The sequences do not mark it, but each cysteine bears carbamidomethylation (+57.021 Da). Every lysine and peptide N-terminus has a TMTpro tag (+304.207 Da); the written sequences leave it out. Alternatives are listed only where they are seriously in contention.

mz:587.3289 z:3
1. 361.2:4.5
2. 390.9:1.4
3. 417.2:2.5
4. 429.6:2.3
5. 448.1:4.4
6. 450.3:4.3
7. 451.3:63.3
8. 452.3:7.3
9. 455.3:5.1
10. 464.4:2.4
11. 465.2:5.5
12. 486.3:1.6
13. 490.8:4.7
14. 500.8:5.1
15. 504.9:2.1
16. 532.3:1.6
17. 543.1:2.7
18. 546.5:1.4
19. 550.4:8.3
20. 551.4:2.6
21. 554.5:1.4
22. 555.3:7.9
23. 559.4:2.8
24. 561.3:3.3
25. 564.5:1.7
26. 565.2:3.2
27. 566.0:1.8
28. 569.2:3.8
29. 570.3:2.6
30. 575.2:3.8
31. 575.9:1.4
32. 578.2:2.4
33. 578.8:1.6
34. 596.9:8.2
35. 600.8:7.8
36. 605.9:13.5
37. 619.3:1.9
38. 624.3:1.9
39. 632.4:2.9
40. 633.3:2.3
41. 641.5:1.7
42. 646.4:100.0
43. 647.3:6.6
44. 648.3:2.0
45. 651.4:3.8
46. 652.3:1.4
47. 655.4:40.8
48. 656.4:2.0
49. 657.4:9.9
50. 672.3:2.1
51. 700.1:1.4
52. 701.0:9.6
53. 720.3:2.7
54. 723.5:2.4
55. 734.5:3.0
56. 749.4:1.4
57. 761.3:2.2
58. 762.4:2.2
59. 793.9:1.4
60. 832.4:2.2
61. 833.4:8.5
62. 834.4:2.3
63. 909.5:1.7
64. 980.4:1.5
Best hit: ADDNIFETVK
Chance of being right: 99%
Alternatives: none
Formula: C66[13C]14H128N14[15N]4O25 | Monoisotopic mass: 1758.9649 Da | Precursor mass error: -0.0 ppm | Cleavages seen: 6 of 9 | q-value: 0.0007 | Protein match: WD repeat-containing protein 17 (WDR17, Q8IZU2) | Position in protein: 1091-1100 | Taxon: Homo sapiens
Interpreted peaks:
1. 361.2:4.5 = ?
2. 390.9:1.4 = ?
3. 417.2:2.5 = b5^2
4. 429.6:2.3 = ?
5. 448.1:4.4 = ?
6. 450.3:4.3 = ?
7. 451.3:63.3 = y1
8. 452.3:7.3 = y1+i
9. 455.3:5.1 = ?
10. 464.4:2.4 = y5^2
11. 465.2:5.5 = ?
12. 486.3:1.6 = ?
13. 490.8:4.7 = b6^2
14. 500.8:5.1 = ?
15. 504.9:2.1 = ?
16. 532.3:1.6 = ?
17. 543.1:2.7 = ?
18. 546.5:1.4 = ?
19. 550.4:8.3 = y2
20. 551.4:2.6 = y2+i
21. 554.5:1.4 = ?
22. 555.3:7.9 = b7^2
23. 559.4:2.8 = ?
24. 561.3:3.3 = ?
25. 564.5:1.7 = ?
26. 565.2:3.2 = ?
27. 566.0:1.8 = ?
28. 569.2:3.8 = ?
29. 570.3:2.6 = ?
30. 575.2:3.8 = ?
31. 575.9:1.4 = ?
32. 578.2:2.4 = ?
33. 578.8:1.6 = ?
34. 596.9:8.2 = b8-H2O^2
35. 600.8:7.8 = ?
36. 605.9:13.5 = b8^2
37. 619.3:1.9 = ?
38. 624.3:1.9 = ?
39. 632.4:2.9 = ?
40. 633.3:2.3 = ?
41. 641.5:1.7 = ?
42. 646.4:100.0 = b9-H2O^2
43. 647.3:6.6 = ?
44. 648.3:2.0 = ?
45. 651.4:3.8 = y3
46. 652.3:1.4 = y3+i
47. 655.4:40.8 = b9^2
48. 656.4:2.0 = ?
49. 657.4:9.9 = ?
50. 672.3:2.1 = ?
51. 700.1:1.4 = ?
52. 701.0:9.6 = ?
53. 720.3:2.7 = b4
54. 723.5:2.4 = ?
55. 734.5:3.0 = ?
56. 749.4:1.4 = ?
57. 761.3:2.2 = ?
58. 762.4:2.2 = ?
59. 793.9:1.4 = ?
60. 832.4:2.2 = ?
61. 833.4:8.5 = b5
62. 834.4:2.3 = b5+i
63. 909.5:1.7 = ?
64. 980.4:1.5 = ?

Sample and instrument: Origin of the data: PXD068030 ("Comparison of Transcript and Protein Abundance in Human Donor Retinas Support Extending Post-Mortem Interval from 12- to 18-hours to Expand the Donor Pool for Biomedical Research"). Source species: Homo sapiens. Sample details: material: retina (macular punch inferior to fovea); mixed in multiplex: post-mortem interval 12 h and 18 h, 7 donors; fraction: high pH fraction 22% acetonitrile. Digested with trypsin. Mass spectrometer: Orbitrap Eclipse. Fragmentation method: CID. Fragment m/z values are accurate only to about 0.5.